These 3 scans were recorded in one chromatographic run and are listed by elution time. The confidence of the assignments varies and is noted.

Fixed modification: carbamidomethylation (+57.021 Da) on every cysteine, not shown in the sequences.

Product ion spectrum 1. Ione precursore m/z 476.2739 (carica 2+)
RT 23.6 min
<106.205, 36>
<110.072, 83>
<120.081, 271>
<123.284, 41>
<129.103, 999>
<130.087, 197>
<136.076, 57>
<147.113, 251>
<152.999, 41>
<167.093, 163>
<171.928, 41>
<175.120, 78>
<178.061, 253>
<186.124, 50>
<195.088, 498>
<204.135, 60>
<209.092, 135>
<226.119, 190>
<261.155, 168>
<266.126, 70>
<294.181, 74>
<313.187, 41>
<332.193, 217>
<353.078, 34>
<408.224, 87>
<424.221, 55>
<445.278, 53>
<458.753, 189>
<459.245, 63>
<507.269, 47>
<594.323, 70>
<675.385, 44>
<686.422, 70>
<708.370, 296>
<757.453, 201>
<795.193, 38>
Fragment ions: nothing assigned
Match: unassigned

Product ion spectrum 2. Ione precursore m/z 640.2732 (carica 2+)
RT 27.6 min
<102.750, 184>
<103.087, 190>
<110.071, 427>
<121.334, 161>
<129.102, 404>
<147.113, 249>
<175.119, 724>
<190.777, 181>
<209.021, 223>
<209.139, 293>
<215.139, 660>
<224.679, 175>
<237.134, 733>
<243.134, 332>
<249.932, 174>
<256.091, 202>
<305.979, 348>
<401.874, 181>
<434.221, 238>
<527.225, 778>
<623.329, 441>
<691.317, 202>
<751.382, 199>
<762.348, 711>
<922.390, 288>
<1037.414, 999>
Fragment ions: nothing assigned
Match: none found

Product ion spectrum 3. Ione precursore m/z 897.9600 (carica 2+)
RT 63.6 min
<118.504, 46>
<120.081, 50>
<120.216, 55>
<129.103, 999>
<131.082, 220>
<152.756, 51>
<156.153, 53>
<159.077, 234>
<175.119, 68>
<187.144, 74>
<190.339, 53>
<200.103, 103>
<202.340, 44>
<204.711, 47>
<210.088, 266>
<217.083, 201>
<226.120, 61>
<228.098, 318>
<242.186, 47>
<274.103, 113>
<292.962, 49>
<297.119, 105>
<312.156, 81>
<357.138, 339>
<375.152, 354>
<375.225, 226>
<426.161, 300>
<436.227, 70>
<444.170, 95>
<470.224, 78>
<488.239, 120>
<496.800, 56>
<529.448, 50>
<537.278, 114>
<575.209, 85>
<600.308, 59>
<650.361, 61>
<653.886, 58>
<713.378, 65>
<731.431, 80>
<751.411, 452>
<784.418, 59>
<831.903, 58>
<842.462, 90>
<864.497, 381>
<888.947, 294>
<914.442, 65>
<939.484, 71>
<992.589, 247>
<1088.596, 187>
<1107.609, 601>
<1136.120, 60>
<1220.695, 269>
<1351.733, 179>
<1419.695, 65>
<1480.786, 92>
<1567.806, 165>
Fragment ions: 175.119 (y1), 650.361 (y5), 751.411 (y6), 864.497 (y7), 1107.609 (y9-H2O), 888.947 (parent-H2O++), 120.081 (imm F)
Match: KYYTNNFITNLTFR
Certainty: favoured, 80%

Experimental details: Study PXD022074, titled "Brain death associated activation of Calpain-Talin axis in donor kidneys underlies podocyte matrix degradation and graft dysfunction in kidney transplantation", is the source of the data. Origin (species): Homo sapiens. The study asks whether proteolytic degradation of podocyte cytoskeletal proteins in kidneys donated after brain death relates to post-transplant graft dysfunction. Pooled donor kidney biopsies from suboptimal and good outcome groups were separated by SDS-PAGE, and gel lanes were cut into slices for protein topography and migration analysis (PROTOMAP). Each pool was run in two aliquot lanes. For digestion, trypsin was used. Spectra from Q Exactive HF.